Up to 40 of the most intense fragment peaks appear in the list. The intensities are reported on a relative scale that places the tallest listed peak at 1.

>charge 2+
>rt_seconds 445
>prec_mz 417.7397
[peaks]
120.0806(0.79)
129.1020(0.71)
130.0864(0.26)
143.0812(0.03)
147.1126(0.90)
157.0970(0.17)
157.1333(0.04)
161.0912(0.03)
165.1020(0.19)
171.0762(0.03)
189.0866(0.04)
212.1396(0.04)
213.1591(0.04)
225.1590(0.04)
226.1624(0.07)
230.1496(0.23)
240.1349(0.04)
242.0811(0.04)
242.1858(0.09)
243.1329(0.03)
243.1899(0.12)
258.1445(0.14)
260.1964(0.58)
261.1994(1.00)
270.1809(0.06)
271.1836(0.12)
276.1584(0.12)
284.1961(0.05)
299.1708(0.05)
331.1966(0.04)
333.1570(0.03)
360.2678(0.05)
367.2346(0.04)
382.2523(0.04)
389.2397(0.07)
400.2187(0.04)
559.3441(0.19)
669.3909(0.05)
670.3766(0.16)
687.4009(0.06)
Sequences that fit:
#1 FQGLIEK, 0.99
Modifications: none | Chemical formula: C39H63N9O11 | Mass error: +0.2 ppm | Share of listed intensity explained: 53% | Cleavages seen: 6 of 6 | Observed mass: 833.465 Da | Order taken from the database: none
Peak identities:
y1	147.11
Imm-F	120.08
y1-H2O	129.10
y1-NH3	130.09
y5	559.34
y6-NH3	670.38
y2-H2O	258.14
y2	276.16
y3	389.24
y6	687.40
y6-H2O	669.39
int(QGL)	299.17
int(GLI)	284.20
int(IE)	243.13
b3	333.16

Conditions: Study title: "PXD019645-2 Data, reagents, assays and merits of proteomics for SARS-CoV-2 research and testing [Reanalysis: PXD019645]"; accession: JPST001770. Cell line proteomes, deep-scale with peptide fractionation; LC-MS/MS on an Orbitrap Fusion Lumos; reanalysed with MaxQuant. Protein cleavage by trypsin. Instrument = Orbitrap Fusion Lumos.